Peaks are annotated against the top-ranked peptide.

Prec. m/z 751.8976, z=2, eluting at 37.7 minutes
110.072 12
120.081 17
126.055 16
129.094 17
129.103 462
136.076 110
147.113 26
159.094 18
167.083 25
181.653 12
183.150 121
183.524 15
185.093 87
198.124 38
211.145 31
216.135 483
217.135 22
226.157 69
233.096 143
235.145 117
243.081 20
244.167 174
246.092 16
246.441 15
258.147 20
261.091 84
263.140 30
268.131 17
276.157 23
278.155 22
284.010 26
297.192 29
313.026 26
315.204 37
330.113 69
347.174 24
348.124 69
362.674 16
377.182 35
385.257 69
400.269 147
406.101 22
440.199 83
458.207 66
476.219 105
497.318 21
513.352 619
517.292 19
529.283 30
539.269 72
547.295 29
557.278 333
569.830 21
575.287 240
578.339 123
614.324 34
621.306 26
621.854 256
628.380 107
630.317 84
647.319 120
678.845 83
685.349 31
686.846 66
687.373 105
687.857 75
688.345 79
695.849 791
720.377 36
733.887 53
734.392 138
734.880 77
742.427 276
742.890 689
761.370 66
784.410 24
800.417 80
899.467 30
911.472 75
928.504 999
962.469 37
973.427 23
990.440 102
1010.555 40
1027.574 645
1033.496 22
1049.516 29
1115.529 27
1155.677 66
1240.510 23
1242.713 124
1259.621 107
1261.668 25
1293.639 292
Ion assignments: y1 +K 147.113; y2 +P 244.167; y3 +R 400.269; y4 +L 513.352; y5 +D 628.380; y6 +N 742.427; y7 +W 928.504; y8 +V 1027.574; y9 +K 1155.677; y9^2+ 578.339; y10^2+ +S 621.854; y11^2+ +M 687.373; b2 +EM 261.091; b3 +S 348.124; b4 +K 476.219; b5 +V 575.287; b6 +W 761.370; b8 +ND 990.440; b10 +LR 1259.621; b10^2+ 630.317; b11^2+ +P 678.845; y1-H2O 129.103; y2-H2O 226.157; y7-NH3 911.472; y8-NH3 1010.555; y9-NH3^2+ 569.830; b2-H2O 243.081; b3-H2O 330.113; b4-H2O 458.207; b5-H2O 557.278; b10-H2O^2+ 621.306; a2 233.096; a5 547.295; p-H2O^2+ 742.890; SK-H2O internal 198.124; SK internal 216.135; SKV-H2O internal 297.192; SKV internal 315.204; MSK internal 347.174; imm. W 159.094
Candidate: EMSKVWNDLRPK
Confidence: 0.99
Competing matches: n/a
PTMs: none
Calculated monoisotopic mass: 1501.7711 Da
Mass error: +6.3 ppm
Cleavages seen: 11 of 11
From protein: Sorting nexin-8 (SNX8, Q9Y5X2)
Residues: 428-439
Residues the ladder does not order: none

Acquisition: The sample derives from Homo sapiens. Proteins were proteolysed with trypsin. These are HCD spectra.